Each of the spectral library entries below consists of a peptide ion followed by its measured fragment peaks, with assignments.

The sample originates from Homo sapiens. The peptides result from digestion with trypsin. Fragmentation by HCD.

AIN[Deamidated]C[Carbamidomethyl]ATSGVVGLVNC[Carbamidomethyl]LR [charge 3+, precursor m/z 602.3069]
m/z 143.118, RelativeIntensity 10.1
m/z 147.113, RelativeIntensity 11.1
m/z 157.133, RelativeIntensity 20.1, assignment a2
m/z 173.129, RelativeIntensity 8.4
m/z 175.119, RelativeIntensity 10.2, assignment y1
m/z 183.149, RelativeIntensity 10.3
m/z 185.128, RelativeIntensity 10.8, assignment b2
m/z 185.165, RelativeIntensity 4.2
m/z 187.107, RelativeIntensity 12.1
m/z 187.144, RelativeIntensity 4.5
m/z 197.128, RelativeIntensity 7.2
m/z 198.088, RelativeIntensity 4.7
m/z 201.124, RelativeIntensity 17.1
m/z 211.144, RelativeIntensity 9.1
m/z 215.140, RelativeIntensity 7.6
m/z 226.119, RelativeIntensity 4.4
m/z 244.165, RelativeIntensity 4.4
m/z 245.128, RelativeIntensity 6.9
m/z 255.111, RelativeIntensity 4.4
m/z 269.124, RelativeIntensity 4.4
m/z 283.108, RelativeIntensity 7.0
m/z 288.202, RelativeIntensity 7.1, assignment y2
m/z 342.145, RelativeIntensity 7.7
m/z 361.245, RelativeIntensity 4.3
m/z 430.085, RelativeIntensity 10.6
m/z 448.095, RelativeIntensity 8.8
m/z 448.233, RelativeIntensity 4.7, assignment y3
m/z 460.312, RelativeIntensity 6.9
m/z 474.241, RelativeIntensity 7.9
m/z 519.132, RelativeIntensity 11.0
m/z 522.781, RelativeIntensity 17.0
m/z 541.811, RelativeIntensity 8.0
m/z 544.289, RelativeIntensity 4.1
m/z 560.014, RelativeIntensity 7.0
m/z 560.104, RelativeIntensity 6.0
m/z 562.277, RelativeIntensity 62.0, assignment y4
m/z 573.396, RelativeIntensity 11.0
m/z 600.384, RelativeIntensity 39.8
m/z 631.843, RelativeIntensity 8.9
m/z 661.345, RelativeIntensity 58.6, assignment y5
m/z 666.860, RelativeIntensity 7.9
m/z 667.361, RelativeIntensity 13.2
m/z 686.481, RelativeIntensity 10.5
m/z 721.343, RelativeIntensity 8.3
m/z 723.396, RelativeIntensity 7.9
m/z 731.431, RelativeIntensity 25.6
m/z 732.422, RelativeIntensity 9.4
m/z 747.310, RelativeIntensity 4.3
m/z 758.321, RelativeIntensity 10.7, assignment b8-H2O
m/z 774.430, RelativeIntensity 22.5, assignment y6
m/z 776.326, RelativeIntensity 7.3, assignment b8
m/z 814.438, RelativeIntensity 8.3
m/z 830.482, RelativeIntensity 12.5
m/z 831.452, RelativeIntensity 100.0, assignment y7
m/z 834.420, RelativeIntensity 13.2
m/z 875.396, RelativeIntensity 7.4, assignment b9
m/z 880.473, RelativeIntensity 18.3
m/z 899.480, RelativeIntensity 12.1
m/z 901.566, RelativeIntensity 4.3
m/z 930.515, RelativeIntensity 25.0, assignment y8
m/z 937.494, RelativeIntensity 13.4
m/z 984.563, RelativeIntensity 4.4
m/z 1012.565, RelativeIntensity 10.7, assignment y9-NH3
m/z 1061.568, RelativeIntensity 8.2
Match confidence: 99%